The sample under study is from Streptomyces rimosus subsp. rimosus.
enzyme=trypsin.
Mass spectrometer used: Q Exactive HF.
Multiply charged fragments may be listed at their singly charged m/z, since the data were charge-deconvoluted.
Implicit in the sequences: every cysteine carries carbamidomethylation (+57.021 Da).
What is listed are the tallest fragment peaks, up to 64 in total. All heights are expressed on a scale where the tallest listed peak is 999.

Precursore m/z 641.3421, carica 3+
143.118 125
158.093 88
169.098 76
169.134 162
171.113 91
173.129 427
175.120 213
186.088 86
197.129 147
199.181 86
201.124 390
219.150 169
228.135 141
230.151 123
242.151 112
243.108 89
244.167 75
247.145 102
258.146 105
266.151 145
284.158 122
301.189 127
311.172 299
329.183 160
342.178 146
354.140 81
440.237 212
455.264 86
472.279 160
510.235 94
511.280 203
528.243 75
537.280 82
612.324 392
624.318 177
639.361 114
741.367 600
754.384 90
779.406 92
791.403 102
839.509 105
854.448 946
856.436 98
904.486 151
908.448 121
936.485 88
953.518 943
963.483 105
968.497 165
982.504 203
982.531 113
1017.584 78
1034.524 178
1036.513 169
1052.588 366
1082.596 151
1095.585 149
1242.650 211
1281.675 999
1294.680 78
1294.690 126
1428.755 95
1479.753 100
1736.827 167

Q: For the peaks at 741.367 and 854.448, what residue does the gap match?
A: The gap is 113.081, which matches leucine or isoleucine (L/I), residue mass 113.084.

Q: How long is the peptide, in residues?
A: Peptide length = 21 residues.

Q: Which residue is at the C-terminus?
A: That is arginine (R).

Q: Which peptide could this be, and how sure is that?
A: AGISLGEGGGAVVLETAGHAR
Confidence: 99%

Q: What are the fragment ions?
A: 158.093: y1-NH3 | 175.120: y1 | 186.088: int(GGA) | 228.135: int(GAV) | 242.151: b3 | 243.108: int(GGGA) | 258.146: int(GIS) | 301.189: a4 | 311.172: b4-H2O | 329.183: b4 | 440.237: y4 | 511.280: y5 | 612.324: y6 | 741.367: y7 | 854.448: y8 | 936.485: y9-NH3 | 953.518: y9 | 1052.588: y10 | 1294.690: y14

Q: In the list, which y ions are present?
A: y1, y4, y5, y6, y7, y8, y9, y10 and y14.

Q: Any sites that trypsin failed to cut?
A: Missed cleavages: none.

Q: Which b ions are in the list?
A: b3 and b4.